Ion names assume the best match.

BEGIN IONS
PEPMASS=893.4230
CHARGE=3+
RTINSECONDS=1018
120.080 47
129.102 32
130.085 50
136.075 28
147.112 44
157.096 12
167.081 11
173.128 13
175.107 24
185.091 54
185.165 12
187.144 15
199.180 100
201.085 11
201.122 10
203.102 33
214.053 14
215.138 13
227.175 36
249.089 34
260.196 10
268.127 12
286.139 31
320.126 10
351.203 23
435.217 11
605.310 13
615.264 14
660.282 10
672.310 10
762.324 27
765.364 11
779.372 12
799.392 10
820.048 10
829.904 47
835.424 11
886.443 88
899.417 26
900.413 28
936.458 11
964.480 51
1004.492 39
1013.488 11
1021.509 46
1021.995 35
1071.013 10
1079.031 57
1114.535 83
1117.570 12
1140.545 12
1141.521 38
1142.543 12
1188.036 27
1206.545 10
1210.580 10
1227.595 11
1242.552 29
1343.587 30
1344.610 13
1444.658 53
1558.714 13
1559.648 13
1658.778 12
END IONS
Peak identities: 120.080 immonium F, 129.102 y1-H2O, 130.085 y1-NH3, 147.112 y1, 157.096 internal GV, 175.107 a2, 185.091 b2-H2O, 187.144 internal LT-CO, 203.102 b2, 215.138 internal LT, 249.089 internal TM[+15.9949], 286.139 b3-H2O, 320.126 internal TM[+15.9949]A, 351.203 y3, 672.310 y11(2+), 779.372 y13(2+), 829.904 y14(2+), 886.443 y15(2+), 964.480 y17(2+), 1021.509 y18(2+), 1079.031 y19(2+), 1114.535 y20(2+), 1141.521 y9, 1188.036 y21(2+), 1242.552 y10, 1444.658 y12, 1658.778 y14
Assignment: TTTM[+15.9949]ADNGVLTITTTFEDRNEGFK - 0.99
Modified residues: oxidation on M4 | Theoretical neutral mass: 2677.2541 Da | Precursor error: -2.6 ppm | Share of listed intensity explained: 59% | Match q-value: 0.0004 | From protein: Uncharacterized protein (DDB_G0273247, Q557C7) | Organism: Dictyostelium discoideum | Observed mass: 2677.247 Da | Order taken from the database: G8-V9, F16-E21, G22-F23

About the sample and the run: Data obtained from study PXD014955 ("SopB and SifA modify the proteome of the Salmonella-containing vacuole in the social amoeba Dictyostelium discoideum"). Species listed for the study: Dictyostelium discoideum and Salmonella enterica subsp. enterica serovar Typhimurium str. 14028S. Conditions of this sample: fraction: gel slice 3. Peptides were produced with trypsin as the protease. Instrument: Q Exactive, HCD.